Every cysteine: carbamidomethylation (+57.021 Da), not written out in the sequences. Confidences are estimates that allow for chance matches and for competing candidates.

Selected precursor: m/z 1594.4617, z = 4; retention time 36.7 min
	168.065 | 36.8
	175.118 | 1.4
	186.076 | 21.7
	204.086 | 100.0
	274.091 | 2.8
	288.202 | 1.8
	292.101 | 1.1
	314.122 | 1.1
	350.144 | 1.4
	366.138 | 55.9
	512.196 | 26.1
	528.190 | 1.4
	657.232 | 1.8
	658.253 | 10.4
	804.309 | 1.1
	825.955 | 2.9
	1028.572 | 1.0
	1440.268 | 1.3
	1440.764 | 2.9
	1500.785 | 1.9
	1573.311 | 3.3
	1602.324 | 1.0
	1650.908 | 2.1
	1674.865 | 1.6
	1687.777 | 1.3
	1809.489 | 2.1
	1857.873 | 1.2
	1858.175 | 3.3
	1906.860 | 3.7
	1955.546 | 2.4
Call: unidentified
Precursor neutral mass: 6373.818 Da

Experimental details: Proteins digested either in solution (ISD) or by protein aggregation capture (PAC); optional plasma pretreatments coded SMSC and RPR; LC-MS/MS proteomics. Proteolysis was carried out with trypsin. Fragment ions were generated by HCD.